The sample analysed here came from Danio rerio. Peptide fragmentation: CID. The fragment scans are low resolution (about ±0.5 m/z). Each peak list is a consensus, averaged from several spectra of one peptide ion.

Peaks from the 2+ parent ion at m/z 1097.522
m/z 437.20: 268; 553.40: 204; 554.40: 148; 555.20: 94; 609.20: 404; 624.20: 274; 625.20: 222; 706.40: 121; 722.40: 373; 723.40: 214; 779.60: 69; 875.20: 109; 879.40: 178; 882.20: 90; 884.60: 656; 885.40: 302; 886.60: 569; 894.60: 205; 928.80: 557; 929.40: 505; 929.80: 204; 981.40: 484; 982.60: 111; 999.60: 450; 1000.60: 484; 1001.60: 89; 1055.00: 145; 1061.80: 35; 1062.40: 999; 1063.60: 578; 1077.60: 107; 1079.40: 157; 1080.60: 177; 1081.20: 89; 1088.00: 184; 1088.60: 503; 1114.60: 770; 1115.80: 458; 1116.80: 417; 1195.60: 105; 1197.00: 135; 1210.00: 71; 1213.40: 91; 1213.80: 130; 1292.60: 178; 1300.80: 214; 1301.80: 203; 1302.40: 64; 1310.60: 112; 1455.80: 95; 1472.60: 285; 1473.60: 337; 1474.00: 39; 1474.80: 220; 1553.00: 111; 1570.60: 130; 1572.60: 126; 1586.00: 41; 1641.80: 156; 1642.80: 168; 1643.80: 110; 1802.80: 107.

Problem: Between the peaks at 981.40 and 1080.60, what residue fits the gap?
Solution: Between the peaks lies a gap of 99.20, matching valine (V), for which the residue mass is 99.07.

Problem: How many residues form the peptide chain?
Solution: 20 residues.

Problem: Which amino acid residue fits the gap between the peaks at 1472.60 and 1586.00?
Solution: A residue mass of 113.08, that of leucine or isoleucine (L/I), matches the observed gap of 113.40.

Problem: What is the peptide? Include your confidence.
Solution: {"Q[Gln->pyro-Glu]ILVGDIGDSVDDPYAC[Carbamidomethyl]FVK": "99%"}

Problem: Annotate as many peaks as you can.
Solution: 437.20 b4, 553.40 y4, 609.20 b6, 624.20 y5, 722.40 b7, 723.40 b7 isotope, 779.60 b8, 879.40 y16++, 884.60 y7, 885.40 y7 isotope, 894.60 b9, 928.80 y17++, 981.40 b10, 982.60 b10 isotope, 999.60 y8, 1080.60 b11, 1088.60 precursor-H2O++, 1114.60 y9, 1195.60 b12, 1213.40 y10, 1292.60 b13-H2O, 1300.80 y11, 1301.80 y11 isotope, 1310.60 b13, 1472.60 y13, 1570.60 b15, 1586.00 y14, 1641.80 b16, 1642.80 b16 isotope

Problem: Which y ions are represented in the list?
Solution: y4, y5, y7, y8, y9, y10, y11, y13, y14, y16 and y17.

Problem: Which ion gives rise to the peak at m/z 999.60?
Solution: The ion observed at m/z 999.60 is y8. It represents the last 8 residues (DPYACFVK), charge 1+.

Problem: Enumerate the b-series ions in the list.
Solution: b4, b6, b7, b8, b9, b10, b11, b12, b13, b15 and b16.